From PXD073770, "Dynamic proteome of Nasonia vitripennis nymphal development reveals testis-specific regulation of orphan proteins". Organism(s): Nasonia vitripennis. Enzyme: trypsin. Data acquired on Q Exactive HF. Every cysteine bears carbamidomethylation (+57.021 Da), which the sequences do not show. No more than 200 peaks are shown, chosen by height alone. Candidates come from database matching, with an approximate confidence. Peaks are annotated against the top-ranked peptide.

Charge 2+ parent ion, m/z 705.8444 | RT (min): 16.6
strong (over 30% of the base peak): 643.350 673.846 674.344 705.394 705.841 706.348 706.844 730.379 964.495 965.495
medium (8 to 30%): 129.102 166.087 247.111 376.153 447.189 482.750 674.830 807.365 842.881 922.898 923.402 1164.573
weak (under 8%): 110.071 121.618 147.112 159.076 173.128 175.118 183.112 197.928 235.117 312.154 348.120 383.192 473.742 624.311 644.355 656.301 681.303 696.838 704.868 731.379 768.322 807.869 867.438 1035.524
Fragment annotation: y1 +R = 175.12, y6 = 643.35, y7 +S = 730.38, y8 +H = 867.44, y9 +P = 964.50, y9(2+) = 482.75, y10 +A = 1035.52, y11 +E = 1164.57, y12(2+) +M(+15.99) = 656.30, b2 +VM(+15.99) = 247.11, b3 +E = 376.15, b4 +A = 447.19, b6 +PH = 681.30, b7 +S = 768.32, y9-18(2+) = 473.74, y12-64(2+) = 624.31, b2-64 = 183.11, b3-64 = 312.15, b4-64 = 383.19, precursor-64(2+) = 673.85, precursor-18(2+) = 696.84, precursor(2+) = 705.84, int(PH) = 235.12, int(M(+15.99)EA) = 348.12, H immonium = 110.07, y6 M+1 = 644.36, precursor-64(2+) M+1 = 674.34, precursor(2+) M+1 = 706.35, precursor(2+) M+2 = 706.84, y7 M+1 = 731.38, y9 M+1 = 965.50
Proposed sequence: VM(+15.99)EAPHSPQSVGR
How sure: almost certain
Elemental formula: C58H95N19O20S; Precursor error: +1.5 ppm; Backbone bonds with an ion: 8 of 12; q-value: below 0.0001; Observed mass: 1409.674 Da; Order not shown by the fragments: P8-G12